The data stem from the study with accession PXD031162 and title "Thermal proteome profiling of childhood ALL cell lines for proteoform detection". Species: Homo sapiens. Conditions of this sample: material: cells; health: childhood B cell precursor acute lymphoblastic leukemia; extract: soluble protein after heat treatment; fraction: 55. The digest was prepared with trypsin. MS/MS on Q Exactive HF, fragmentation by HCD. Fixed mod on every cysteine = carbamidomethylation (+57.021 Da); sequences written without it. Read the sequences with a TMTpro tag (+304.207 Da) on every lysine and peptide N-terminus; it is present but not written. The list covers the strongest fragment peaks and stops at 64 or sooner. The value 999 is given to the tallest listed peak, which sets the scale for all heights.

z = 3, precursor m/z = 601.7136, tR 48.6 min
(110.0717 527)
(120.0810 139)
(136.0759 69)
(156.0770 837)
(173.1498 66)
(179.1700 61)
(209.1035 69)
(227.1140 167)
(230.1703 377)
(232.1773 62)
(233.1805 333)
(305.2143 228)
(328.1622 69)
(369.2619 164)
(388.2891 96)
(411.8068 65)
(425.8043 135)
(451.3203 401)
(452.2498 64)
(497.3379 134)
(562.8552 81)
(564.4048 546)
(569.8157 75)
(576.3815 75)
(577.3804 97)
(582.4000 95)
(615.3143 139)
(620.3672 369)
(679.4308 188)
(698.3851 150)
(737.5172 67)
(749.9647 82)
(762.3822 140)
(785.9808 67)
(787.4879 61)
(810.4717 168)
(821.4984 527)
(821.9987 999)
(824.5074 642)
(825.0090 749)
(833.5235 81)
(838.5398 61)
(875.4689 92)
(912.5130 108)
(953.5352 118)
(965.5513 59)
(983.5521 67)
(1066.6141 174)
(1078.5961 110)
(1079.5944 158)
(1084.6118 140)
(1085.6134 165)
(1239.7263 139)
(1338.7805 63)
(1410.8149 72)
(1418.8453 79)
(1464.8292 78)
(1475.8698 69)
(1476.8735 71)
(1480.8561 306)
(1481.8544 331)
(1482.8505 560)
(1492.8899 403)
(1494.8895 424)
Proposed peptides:
  KLE[Methyl]MDLK (90%)
Chemical formula: C63[13C]21H146N12[15N]6O21S; Monoisotopic mass: 1802.1157 Da; Error: +1.8 ppm; Cleavages seen: 6 of 6; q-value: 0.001; From protein: Myosin-9 (MYH9, P35579); Protein's organism: Homo sapiens; Observed mass: 1802.119 Da; Residues whose order the peaks leave open: none
Marked peaks:
(110.0717 527) "none"
(120.0810 139) "none"
(136.0759 69) "none"
(156.0770 837) "none"
(173.1498 66) "none"
(179.1700 61) "none"
(209.1035 69) "none"
(227.1140 167) "none"
(230.1703 377) "none"
(232.1773 62) "none"
(233.1805 333) "none"
(305.2143 228) "cleaved tag"
(328.1622 69) "none"
(369.2619 164) "b1(2+)"
(388.2891 96) "none"
(411.8068 65) "none"
(425.8043 135) "b2(2+)"
(451.3203 401) "y1"
(452.2498 64) "none"
(497.3379 134) "b3(2+)"
(562.8552 81) "b4(2+)"
(564.4048 546) "y2"
(569.8157 75) "none"
(576.3815 75) "none"
(577.3804 97) "none"
(582.4000 95) "none"
(615.3143 139) "none"
(620.3672 369) "b5(2+)"
(679.4308 188) "y3"
(698.3851 150) "none"
(737.5172 67) "b1"
(749.9647 82) "none"
(762.3822 140) "none"
(785.9808 67) "none"
(787.4879 61) "none"
(810.4717 168) "y4"
(821.4984 527) "none"
(821.9987 999) "none"
(824.5074 642) "none"
(825.0090 749) "none"
(833.5235 81) "none"
(838.5398 61) "none"
(875.4689 92) "none"
(912.5130 108) "none"
(953.5352 118) "y5"
(965.5513 59) "none"
(983.5521 67) "none"
(1066.6141 174) "y6"
(1078.5961 110) "none"
(1079.5944 158) "none"
(1084.6118 140) "none"
(1085.6134 165) "none"
(1239.7263 139) "b5"
(1338.7805 63) "none"
(1410.8149 72) "none"
(1418.8453 79) "none"
(1464.8292 78) "none"
(1475.8698 69) "none"
(1476.8735 71) "none"
(1480.8561 306) "none"
(1481.8544 331) "none"
(1482.8505 560) "none"
(1492.8899 403) "none"
(1494.8895 424) "none"